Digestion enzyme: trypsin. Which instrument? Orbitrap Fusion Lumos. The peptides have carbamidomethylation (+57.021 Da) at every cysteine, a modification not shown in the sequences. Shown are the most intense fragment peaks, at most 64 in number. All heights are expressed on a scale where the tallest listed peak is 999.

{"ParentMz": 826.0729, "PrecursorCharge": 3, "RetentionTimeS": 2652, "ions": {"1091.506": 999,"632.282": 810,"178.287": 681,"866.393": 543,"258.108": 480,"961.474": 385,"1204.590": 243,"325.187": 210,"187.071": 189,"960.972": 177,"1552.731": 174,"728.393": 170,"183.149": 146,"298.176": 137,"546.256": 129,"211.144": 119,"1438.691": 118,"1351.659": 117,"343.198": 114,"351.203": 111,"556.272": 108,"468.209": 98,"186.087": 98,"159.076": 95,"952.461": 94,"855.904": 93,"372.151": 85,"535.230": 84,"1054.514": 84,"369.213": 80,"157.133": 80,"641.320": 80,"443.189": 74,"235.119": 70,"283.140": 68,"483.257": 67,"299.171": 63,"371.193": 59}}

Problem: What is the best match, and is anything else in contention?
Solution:
- ADAINAPLSANSFLPQPHPGNCGK (0.99)

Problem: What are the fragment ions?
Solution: 535.230 is y5; 632.282 is y6; 866.393 is y8; 1091.506 is y10; 546.256 is y10²⁺; 1204.590 is y11; 1351.659 is y12; 1438.691 is y13; 1552.731 is y14; 855.904 is y16²⁺; 960.972 is y18²⁺; 187.071 is b2; 258.108 is b3; 371.193 is b4; 556.272 is b6; 952.461 is y18-NH3²⁺; 468.209 is b5-NH3; 159.076 is a2; 343.198 is a4; 183.149 is internal PL-CO; 186.087 is internal NA; 211.144 is internal PL; 235.119 is internal PH; 283.140 is internal NAP; 298.176 is internal PLS; 299.171 is internal AIN; 369.213 is internal APLS; 483.257 is internal PLSAN; 961.474 is y18²⁺ M+1

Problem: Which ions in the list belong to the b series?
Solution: b2, b3, b4 and b6.